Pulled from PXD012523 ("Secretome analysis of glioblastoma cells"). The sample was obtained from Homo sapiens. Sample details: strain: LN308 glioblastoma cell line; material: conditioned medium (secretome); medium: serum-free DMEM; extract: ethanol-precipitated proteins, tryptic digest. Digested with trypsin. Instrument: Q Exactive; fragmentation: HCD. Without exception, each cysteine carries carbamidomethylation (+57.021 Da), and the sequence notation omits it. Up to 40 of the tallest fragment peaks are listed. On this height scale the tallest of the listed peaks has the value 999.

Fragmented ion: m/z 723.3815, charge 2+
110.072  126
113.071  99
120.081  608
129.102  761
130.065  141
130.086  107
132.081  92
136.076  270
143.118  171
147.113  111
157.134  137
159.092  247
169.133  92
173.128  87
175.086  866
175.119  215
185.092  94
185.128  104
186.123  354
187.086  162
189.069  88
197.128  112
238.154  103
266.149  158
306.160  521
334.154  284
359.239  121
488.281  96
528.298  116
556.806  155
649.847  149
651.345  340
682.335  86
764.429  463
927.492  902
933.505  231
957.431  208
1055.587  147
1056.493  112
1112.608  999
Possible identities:
1) FWGKYLYEIAR | confident
Modified residues: none; Precursor mass error: -1.3 ppm; Explained intensity: 62%; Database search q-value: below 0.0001; From protein: Albumin (ALB, P02769); Organism: Bos taurus; Neutral mass: 1444.748 Da; Order not fixed by the main ion series: I9-A10
Interpreted peaks:
* 120.081 = F immonium
* 136.076 = Y immonium
* 157.134 = IA-CO internal
* 159.092 = W immonium
* 175.119 = y1+
* 185.128 = IA internal
* 186.123 = GK internal
* 306.160 = a2+
* 334.154 = b2+
* 359.239 = y3+
* 488.281 = y4+
* 528.298 = y8++
* 556.806 = y9++
* 649.847 = y10++
* 651.345 = y5+
* 682.335 = b5+
* 764.429 = y6+
* 927.492 = y7+
* 1055.587 = y8+
* 1112.608 = y9+